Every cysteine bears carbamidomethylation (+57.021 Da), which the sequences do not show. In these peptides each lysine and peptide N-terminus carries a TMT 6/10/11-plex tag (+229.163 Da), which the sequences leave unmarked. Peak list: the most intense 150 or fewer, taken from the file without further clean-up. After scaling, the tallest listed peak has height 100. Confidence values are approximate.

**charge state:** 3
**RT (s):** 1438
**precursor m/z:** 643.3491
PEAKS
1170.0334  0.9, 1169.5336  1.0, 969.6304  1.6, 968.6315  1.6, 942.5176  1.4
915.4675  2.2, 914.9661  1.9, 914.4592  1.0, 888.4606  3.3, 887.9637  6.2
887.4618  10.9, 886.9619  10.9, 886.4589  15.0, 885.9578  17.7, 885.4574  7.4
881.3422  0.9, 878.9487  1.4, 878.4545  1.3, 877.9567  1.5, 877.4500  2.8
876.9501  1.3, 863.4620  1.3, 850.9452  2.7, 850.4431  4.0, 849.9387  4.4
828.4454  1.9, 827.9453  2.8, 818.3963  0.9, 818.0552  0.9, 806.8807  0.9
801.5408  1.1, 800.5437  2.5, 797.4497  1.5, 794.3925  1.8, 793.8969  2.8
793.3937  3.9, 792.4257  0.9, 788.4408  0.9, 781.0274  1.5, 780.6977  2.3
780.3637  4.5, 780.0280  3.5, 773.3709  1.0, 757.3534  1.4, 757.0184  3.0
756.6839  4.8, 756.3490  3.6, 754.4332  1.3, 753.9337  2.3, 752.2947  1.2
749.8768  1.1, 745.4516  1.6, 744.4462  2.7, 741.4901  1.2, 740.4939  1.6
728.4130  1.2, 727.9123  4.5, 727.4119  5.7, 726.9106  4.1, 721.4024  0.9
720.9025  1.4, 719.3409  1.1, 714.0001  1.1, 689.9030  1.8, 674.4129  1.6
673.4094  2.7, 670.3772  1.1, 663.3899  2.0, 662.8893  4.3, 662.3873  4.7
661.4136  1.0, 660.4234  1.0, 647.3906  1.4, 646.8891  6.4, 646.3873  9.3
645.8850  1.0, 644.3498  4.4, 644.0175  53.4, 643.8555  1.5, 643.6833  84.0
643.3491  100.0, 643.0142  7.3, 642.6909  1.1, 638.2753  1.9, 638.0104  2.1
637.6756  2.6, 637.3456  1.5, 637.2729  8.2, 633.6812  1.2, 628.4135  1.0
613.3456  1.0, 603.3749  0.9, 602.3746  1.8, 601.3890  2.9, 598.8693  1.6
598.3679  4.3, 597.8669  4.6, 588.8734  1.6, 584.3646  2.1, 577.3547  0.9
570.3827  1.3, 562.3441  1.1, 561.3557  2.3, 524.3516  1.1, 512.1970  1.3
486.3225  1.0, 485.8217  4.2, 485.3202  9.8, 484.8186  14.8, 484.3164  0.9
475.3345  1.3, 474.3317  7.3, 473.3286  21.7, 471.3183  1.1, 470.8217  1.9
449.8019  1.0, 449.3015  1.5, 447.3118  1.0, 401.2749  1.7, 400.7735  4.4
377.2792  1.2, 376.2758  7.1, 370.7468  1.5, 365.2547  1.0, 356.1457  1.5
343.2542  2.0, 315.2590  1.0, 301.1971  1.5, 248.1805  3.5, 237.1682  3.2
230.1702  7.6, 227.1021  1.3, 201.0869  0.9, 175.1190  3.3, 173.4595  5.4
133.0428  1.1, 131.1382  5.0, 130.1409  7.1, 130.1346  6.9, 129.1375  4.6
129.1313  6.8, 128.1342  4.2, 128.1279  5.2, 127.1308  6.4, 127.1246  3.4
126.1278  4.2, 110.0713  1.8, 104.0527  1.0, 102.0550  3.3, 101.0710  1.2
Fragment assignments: 175.1190 (y1+ +R), 637.2729 (y5+), 752.2947 (y6+ +D), 881.3422 (y7+ +E), 749.8768 (y10++ +FLK), 793.3937 (y11++ +S), 343.2542 (b1+ +L), 577.3547 (b3+ +SF), 524.3516 (b5++ +LK), 588.8734 (b6++ +E), 646.3873 (b7++ +D), 689.9030 (b8++ +S), 753.9337 (b9++ +Q), 797.4497 (b10++ +S), 788.4408 (b10-H2O++), 315.2590 (a1+), 637.3456 (prec-H2O+++), 637.6756 (prec-NH3+++), 643.3491 (prec+++), 101.0710 (immonium Q), 102.0550 (immonium E), 133.0428 (immonium C(cam)), 230.1702 (intact tag), 126.1278 (tag reporter), 127.1246 (tag reporter), 127.1308 (tag reporter), 128.1279 (tag reporter), 128.1342 (tag reporter), 129.1313 (tag reporter), 129.1375 (tag reporter), 130.1346 (tag reporter), 130.1409 (tag reporter), 131.1382 (tag reporter), 638.0104 (prec-NH3+++ 13C), 643.6833 (prec+++ 13C), 644.0175 (prec+++ 13C2), 644.3498 (prec+++ 13C3), 646.8891 (b7++ 13C), 647.3906 (b7++ 13C2), 754.4332 (b9++ 13C), 793.8969 (y11++ 13C), 794.3925 (y11++ 13C2)
Sequence: LSFLKEDSQSCR
Estimated probability: 99%
Mods: only the fixed ones | Formula: C77[13C]8H140N20[15N]2O26S | Calculated monoisotopic mass: 1927.0239 Da | Precursor mass error: +0.8 ppm | Share of listed intensity explained: 53% | Cleavages seen: 10 of 11 | Precursor neutral mass: 1927.025 Da

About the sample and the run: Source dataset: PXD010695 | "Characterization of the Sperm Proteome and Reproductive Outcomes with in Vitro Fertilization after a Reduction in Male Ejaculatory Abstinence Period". Material from Homo sapiens was analysed. Experimental condition: material: sperm from semen; clinical group: normal. Protease: trypsin. Fragmentation: HCD; instrument: Orbitrap Fusion.